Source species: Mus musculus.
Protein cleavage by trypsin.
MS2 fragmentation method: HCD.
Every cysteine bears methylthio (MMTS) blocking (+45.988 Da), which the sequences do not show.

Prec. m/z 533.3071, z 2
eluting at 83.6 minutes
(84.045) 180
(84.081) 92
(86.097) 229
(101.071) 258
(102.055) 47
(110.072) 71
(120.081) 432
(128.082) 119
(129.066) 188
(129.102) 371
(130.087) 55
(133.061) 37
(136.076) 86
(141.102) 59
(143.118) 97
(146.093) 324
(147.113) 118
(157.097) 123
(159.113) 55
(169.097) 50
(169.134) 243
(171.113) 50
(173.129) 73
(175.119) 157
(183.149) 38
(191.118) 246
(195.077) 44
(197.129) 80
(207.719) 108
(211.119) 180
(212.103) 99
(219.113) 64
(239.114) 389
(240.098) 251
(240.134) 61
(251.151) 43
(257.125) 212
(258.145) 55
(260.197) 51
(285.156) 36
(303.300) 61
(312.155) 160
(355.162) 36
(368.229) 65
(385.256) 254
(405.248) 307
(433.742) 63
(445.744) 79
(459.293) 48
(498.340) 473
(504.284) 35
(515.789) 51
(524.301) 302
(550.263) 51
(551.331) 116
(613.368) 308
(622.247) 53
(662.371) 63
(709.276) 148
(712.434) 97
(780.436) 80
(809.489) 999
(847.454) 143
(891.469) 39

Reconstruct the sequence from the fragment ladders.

Converting the precursor at m/z 533.3071 (2+) to neutral mass gives 1064.600 Da.

y series, C-terminal end first, starting from the mass of water plus a proton (19.018):
y1 175.119: +156.101 = R
y3 385.256: +210.137 = a mass that would fit L/I + P
y4 498.340: +113.084 = L/I
y5 613.368: +115.028 = D
y6 712.434: +99.066 = V
y7 809.489: +97.055 = P
From the final y ion to the whole peptide (MH+): 256.12 = a gap consistent with Q + Q

Putting the steps together: [gap 256.12]PVDL[gap 210.137]R. This is not a full sequence. Mass does not tell L from I, so L stands for either.

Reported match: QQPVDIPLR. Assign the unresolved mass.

256.12 = QQ (calculated 256.117)
210.137 = PL (calculated 210.137)
The whole peptide comes to 1064.598 Da, against 1064.600 measured.

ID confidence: 99%
Fragment matches: y1 = 175.119 | y3 = 385.256 | y4 = 498.340 | y5 = 613.368 | y6 = 712.434 | y7 = 809.489 | y7^2 = 405.248 | b2 = 257.125 | y3-NH3 = 368.229 | b2-H2O = 239.114 | b2-NH3 = 240.098 | b5-H2O = 550.263 | a1 = 101.071 | precursor-H2O^2 = 524.301 | internal PV-CO = 169.134 | internal PV = 197.129 | internal PVD = 312.155 | Q-NH3 immonium = 84.045 | L/I immonium = 86.097